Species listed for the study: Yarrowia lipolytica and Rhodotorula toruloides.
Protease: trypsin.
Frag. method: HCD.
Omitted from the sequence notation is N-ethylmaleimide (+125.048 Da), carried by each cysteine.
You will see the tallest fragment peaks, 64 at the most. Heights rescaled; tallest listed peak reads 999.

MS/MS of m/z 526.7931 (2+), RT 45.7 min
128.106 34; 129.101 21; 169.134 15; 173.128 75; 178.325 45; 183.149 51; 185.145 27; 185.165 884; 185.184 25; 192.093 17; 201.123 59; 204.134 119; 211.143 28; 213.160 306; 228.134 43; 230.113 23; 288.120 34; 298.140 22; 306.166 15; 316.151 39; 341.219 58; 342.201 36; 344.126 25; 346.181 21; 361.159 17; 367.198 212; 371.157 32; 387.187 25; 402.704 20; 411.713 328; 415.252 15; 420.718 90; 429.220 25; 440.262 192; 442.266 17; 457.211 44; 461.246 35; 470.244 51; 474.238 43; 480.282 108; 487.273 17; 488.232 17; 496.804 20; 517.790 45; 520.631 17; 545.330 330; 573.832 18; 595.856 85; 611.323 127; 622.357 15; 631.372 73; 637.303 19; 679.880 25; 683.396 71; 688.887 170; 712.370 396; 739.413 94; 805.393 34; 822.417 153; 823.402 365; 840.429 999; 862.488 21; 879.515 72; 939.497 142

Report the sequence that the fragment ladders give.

The precursor has m/z 526.7931 and charge 2+, which gives a neutral mass of 1051.572 Da.

From the C-terminus, the y series, with water plus one proton (19.018) as its origin:
y2 204.134: +185.116 = maybe G + K; order not shown
y3 367.198: +163.064 = Y
y4 480.282: +113.084 = L/I
y5 611.323: +131.041 = M
y6 712.370: +101.047 = T
y7 840.429: +128.059 = Q
y8 939.497: +99.068 = V
The gap from the last y ion to the whole peptide (MH+) is 113.08, which corresponds to L/I

b ladder, read from the N-terminal end, beginning with a proton (1.007):
b2 213.160: +212.153 = maybe L/I + V; order not shown
b3 341.219: +128.059 = Q
b4 442.266: +101.047 = T

From these steps alone: LVQTMLY<gap 185.116>. L is written for L/I.

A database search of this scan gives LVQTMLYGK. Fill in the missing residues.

GK accounts for the 185.116 gap (calc. 185.116).
The whole peptide comes to 1051.574 Da, against 1051.572 measured.

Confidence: 0.99
Marked peaks: 129.101 (y1-H2O); 185.165 (a2); 204.134 (y2); 213.160 (b2); 228.134 (internal-VQ); 230.113 (internal-QT); 306.166 (y5²⁺); 341.219 (b3); 346.181 (internal-TML); 367.198 (y3); 411.713 (y7-H2O²⁺); 420.718 (y7²⁺); 442.266 (b4); 461.246 (y8-H2O²⁺); 474.238 (internal-QTML); 480.282 (y4); 517.790 (p-H2O²⁺); 611.323 (y5); 712.370 (y6); 822.417 (y7-H2O); 823.402 (y7-NH3); 840.429 (y7); 939.497 (y8)
Likely also present: VTDATPIPVPGTRPR (3+, m/z 526.30): 201.123 (b2); 316.151 (b3); 387.187 (b4); 488.232 (b5); 683.396 (y6); 879.515 (y8)